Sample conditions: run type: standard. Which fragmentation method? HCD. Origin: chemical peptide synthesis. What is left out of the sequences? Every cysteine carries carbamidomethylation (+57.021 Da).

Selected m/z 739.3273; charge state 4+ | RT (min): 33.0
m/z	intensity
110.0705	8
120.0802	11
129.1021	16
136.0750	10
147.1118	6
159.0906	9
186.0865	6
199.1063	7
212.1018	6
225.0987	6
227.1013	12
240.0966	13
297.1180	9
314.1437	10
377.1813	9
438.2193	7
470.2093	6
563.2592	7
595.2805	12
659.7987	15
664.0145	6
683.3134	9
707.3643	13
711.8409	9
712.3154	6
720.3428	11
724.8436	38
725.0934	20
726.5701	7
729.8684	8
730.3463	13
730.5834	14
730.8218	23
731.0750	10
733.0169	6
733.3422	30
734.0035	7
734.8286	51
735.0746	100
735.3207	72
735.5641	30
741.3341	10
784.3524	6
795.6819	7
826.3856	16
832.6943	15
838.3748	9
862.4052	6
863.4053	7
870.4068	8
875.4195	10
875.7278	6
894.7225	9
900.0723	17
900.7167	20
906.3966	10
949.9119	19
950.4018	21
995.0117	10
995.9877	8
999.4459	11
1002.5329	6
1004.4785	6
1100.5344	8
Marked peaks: 147.1118 y1, 875.4195 y9, 438.2193 y9 2+, 1004.4785 y10, 595.2805 y12 2+, 659.7987 y13 2+, 733.3422 y14 2+, 826.3856 y15 2+, 906.3966 y16 2+, 949.9119 y17 2+, 999.4459 y18 2+, 712.3154 y19 3+, 741.3341 y20 3+, 795.6819 y21 3+, 838.3748 y22 3+, 900.0723 y24 3+, 314.1437 b3, 129.1021 y1-H2O, 240.0966 b2-NH3, 297.1180 b3-NH3, 470.2093 b8-H2O 2+, 563.2592 b10-H2O 2+, 734.8286 precursor-H2O 4+, 735.0746 precursor-NH3 4+, 186.0865 int. QG, 225.0987 int. SH, 110.0705 H immonium, 120.0802 F immonium, 136.0750 Y immonium, 159.0906 W immonium, 735.3207 precursor-NH3 4+ isotope
Possible sequences:
1. QQGQQYSHVSCWFENAEGQERGGGSK, 99%
Modifications: only the fixed ones
Chemical formula: C123H180N40O44S
Monoisotopic mass: 2953.2798 Da
Error: +0.1 ppm
Share of listed intensity explained: 58%
Bond coverage: 16 of 25
Precursor neutral mass: 2953.280 Da